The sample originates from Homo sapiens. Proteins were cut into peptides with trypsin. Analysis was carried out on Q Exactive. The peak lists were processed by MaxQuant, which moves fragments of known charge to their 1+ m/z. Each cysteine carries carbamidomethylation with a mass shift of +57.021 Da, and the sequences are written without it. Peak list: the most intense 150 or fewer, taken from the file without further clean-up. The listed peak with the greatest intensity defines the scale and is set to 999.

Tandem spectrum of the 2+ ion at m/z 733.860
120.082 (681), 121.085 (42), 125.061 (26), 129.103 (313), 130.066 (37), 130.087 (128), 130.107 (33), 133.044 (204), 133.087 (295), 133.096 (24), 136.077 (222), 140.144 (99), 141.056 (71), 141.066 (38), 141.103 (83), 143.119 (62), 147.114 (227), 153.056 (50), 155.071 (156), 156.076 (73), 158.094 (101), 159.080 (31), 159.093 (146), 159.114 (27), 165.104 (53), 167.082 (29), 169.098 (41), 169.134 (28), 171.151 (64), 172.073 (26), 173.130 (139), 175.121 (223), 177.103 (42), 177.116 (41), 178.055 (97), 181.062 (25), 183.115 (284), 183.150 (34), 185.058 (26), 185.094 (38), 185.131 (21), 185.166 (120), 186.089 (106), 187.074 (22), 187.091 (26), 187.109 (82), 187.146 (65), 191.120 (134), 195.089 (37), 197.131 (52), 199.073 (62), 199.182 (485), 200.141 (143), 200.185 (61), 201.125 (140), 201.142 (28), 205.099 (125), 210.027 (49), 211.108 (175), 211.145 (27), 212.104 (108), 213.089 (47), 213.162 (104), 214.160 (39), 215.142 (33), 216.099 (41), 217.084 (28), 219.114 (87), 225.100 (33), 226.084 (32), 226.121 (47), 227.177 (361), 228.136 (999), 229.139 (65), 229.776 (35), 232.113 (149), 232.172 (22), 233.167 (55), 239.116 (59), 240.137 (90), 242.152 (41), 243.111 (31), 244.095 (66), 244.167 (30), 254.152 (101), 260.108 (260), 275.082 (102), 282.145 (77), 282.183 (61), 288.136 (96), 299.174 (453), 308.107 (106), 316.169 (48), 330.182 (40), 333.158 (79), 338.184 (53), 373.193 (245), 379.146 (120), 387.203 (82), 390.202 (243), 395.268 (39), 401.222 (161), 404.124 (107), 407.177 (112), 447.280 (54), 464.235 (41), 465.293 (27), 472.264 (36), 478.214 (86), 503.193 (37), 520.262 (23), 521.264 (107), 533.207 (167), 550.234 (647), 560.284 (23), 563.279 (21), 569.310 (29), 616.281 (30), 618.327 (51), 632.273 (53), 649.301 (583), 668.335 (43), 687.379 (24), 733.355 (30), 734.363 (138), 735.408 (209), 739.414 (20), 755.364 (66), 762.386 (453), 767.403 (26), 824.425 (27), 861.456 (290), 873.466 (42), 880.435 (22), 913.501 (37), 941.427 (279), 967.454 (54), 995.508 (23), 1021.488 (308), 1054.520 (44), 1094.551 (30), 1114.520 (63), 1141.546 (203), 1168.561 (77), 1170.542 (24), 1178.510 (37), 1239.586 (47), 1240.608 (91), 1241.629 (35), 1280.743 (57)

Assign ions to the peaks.
120.08 immonium F, 121.09 immonium F isotope, 129.10 y1-H2O, 130.09 y1-NH3, 130.11 y1-H2O isotope, 133.04 immonium C(cam), 147.11 y1, 200.14 a2, 201.14 a2 isotope, 211.11 b2-NH3, 228.14 b2, 229.14 b2 isotope, 282.15 b3-NH3, 299.17 b3, 333.16 internal NAF, 373.19 internal CVI, 379.15 internal AFC, 390.20 y3, 404.12 internal CNE, 407.18 internal FCV, 472.26 internal CVIV, 478.21 internal AFCV, 503.19 internal VCNE, 520.26 internal FCVI, 533.21 y4-NH3, 550.23 y4, 632.27 y5-NH3, 649.30 y5, 762.39 y6, 861.46 y7, 1021.49 y8, 1168.56 y9, 1239.59 y10

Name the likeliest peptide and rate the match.
#1 LNAFCVIVCNEK [secure, 99%]